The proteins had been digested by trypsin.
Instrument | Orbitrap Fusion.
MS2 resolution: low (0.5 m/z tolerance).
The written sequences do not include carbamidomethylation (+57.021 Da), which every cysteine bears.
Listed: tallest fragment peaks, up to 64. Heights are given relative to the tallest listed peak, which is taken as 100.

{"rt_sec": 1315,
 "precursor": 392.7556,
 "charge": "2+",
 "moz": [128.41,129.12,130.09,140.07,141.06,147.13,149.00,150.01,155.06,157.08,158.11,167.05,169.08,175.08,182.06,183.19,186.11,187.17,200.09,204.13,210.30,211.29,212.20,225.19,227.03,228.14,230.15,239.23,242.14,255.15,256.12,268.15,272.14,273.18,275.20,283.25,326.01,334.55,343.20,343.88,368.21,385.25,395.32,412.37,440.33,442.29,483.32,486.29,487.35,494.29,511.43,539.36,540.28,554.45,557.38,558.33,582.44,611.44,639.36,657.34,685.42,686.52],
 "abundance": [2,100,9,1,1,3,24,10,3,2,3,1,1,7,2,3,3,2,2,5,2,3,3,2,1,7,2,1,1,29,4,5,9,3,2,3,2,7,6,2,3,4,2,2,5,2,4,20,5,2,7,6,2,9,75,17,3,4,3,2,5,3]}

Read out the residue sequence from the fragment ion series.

Precursor (2+) at m/z 392.7556: neutral mass 783.497 Da.

For the y series, read from the C-terminus and start from water plus a proton (19.018):
y1 175.08: +156.06 = R
y2 272.14: +97.06 = P
y3 385.25: +113.11 = L/I
y4 486.29: +101.04 = T
y5 557.38: +71.09 = A
y6 685.42: +128.04 = K/Q
The gap from the last y ion to the whole peptide (MH+) is 99.08, which corresponds to V

The spectrum is assigned to VKATLPR, calculated mass 783.497 Da. The masses do not tell L from I or K from Q, so that choice is not read from the ladders.

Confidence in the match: almost certain, 99%
Fragment assignments: 175.08: y1, 272.14: y2, 385.25: y3, 486.29: y4, 557.38: y5, 685.42: y6, 228.14: b2, 158.11: y1-NH3, 255.15: y2-NH3, 368.21: y3-NH3, 539.36: y5-H2O, 487.35: y4 iso1, 558.33: y5 iso1, 686.52: y6 iso1